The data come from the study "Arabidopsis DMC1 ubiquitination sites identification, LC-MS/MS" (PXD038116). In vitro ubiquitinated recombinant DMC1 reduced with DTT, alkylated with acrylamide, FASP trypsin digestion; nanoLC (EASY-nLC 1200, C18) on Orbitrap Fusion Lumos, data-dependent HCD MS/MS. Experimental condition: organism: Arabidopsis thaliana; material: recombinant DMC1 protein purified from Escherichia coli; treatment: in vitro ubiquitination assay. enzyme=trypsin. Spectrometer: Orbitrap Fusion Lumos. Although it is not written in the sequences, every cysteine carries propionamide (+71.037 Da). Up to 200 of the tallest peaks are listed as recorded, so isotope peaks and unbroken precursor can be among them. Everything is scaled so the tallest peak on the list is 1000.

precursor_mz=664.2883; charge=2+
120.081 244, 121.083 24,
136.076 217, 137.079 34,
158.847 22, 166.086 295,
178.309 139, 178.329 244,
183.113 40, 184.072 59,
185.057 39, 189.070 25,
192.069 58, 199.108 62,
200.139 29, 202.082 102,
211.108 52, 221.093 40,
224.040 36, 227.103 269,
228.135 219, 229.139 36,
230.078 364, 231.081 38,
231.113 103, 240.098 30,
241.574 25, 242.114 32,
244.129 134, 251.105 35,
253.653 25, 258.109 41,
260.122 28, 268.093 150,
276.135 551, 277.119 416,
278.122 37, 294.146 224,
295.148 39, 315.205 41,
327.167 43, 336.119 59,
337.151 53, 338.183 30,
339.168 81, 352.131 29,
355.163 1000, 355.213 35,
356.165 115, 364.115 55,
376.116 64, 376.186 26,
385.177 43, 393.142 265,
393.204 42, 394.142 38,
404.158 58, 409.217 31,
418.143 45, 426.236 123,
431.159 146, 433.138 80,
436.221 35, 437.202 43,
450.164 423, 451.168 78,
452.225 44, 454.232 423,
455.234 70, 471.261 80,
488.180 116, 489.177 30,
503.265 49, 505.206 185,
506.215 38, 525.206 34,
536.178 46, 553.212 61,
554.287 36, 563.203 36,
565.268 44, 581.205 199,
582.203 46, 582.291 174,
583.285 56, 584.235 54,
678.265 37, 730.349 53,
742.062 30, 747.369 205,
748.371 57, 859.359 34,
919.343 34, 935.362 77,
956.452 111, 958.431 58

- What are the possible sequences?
  1. NDYGMPEQVQF (0.99)

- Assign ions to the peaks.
    120.081 immonium F
  121.083 immonium F isotope
  136.076 immonium Y
  137.079 immonium Y isotope
  166.086 y1
  202.082 a2
  230.078 b2
  231.081 b2 isotope
  276.135 y2-H2O
  277.119 y2-NH3
  278.122 y2-NH3 isotope
  294.146 y2
  295.148 y2 isotope
  336.119 internal DYG
  337.151 internal PEQ-H2O
  352.131 internal YGM
  355.163 internal PEQ
  356.165 internal PEQ isotope
  376.116 b3-NH3
  376.186 y3-NH3
  393.142 b3
  394.142 b3 isotope
  433.138 b4-NH3
  450.164 b4
  451.168 b4 isotope
  454.232 internal PEQV
  455.234 internal PEQV isotope
  503.265 y4-H2O
  553.212 a5
  581.205 b5
  582.203 b5 isotope
  582.291 internal PEQVQ
  730.349 y6-NH3
  747.369 y6
  748.371 y6 isotope
  935.362 b8

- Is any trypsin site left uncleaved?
  The peptide contains none.